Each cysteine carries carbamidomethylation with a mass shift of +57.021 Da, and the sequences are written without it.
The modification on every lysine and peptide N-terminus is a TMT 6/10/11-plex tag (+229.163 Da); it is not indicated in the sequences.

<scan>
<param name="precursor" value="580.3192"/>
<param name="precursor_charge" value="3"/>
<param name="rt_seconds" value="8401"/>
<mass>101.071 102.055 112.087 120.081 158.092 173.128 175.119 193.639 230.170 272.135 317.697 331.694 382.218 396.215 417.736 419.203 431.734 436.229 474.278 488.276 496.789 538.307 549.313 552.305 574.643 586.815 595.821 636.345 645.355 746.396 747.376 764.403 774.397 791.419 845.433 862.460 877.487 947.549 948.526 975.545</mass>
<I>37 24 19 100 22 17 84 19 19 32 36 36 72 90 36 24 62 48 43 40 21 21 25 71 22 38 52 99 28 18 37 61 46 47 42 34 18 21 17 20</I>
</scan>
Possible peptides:
1. RFEEALQSIFNR: 99%
Formula: C75[13C]4H124N21[15N]O22; Theoretical neutral mass: 1737.9365 Da; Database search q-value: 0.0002; Order not fixed by the main ion series: F2-E3, F10-N11
Explained peaks:
- 175.119: y1
- 436.229: y3
- 549.313: y4
- 636.345: y5
- 764.403: y6
- 877.487: y7
- 948.526: y8
- 193.639: b1(2+)
- 331.694: b3(2+)
- 791.419: b4
- 396.215: b4(2+)
- 862.460: b5
- 431.734: b5(2+)
- 975.545: b6
- 488.276: b6(2+)
- 552.305: b7(2+)
- 595.821: b8(2+)
- 158.092: y1-NH3
- 272.135: y2-NH3
- 419.203: y3-NH3
- 746.396: y6-H2O
- 747.376: y6-NH3
- 645.355: b3-NH3
- 774.397: b4-NH3
- 845.433: b5-NH3
- 586.815: b8-H2O(2+)
- 947.549: a6
- 574.643: precursor-NH3(3+)
- 101.071: Q immonium
- 102.055: E immonium
- 112.087: R-NH3 immonium
- 120.081: F immonium
- 230.170: intact tag

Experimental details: Sampled organism(s): Mus musculus. Experimental condition: material: primary lung fibroblasts; tmt channels: control, hypoosmotic, hyperosmotic, low temperature, high temperature (duplicates) mixed in one run. Enzymatic digestion was performed using trypsin. Precursors were fragmented using HCD; instrument: Q Exactive.